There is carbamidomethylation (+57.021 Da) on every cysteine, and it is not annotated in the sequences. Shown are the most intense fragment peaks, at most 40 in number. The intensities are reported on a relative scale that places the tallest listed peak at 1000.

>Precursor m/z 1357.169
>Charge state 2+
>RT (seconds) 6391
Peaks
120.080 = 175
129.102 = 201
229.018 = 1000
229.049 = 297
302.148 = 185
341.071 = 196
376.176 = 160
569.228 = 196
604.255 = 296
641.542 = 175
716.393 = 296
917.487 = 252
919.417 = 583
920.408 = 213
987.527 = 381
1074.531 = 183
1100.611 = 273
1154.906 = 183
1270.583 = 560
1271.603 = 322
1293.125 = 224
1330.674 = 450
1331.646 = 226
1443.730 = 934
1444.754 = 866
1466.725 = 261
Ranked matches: {"KQFLQAAEAIDDIPFGITSNSDVFS": "possible"}
Interpreted peaks:
| m/z | ion |
|---|---|
| 120.08 | immonium F |
| 302.15 | int(PFG) |
| 987.53 | b9 |
| 1100.61 | b10 |
| 1270.58 | y12 |
| 1330.67 | b12 |
| 1443.73 | b13 |

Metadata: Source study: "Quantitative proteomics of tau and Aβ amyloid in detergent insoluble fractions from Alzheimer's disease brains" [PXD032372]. Derived from Homo sapiens. Sample details: material: frontal cortex; clinical group: Alzheimer's disease. Enzymatic digestion was performed using Lys-N. Mass spectrometer Orbitrap Eclipse, fragmentation HCD.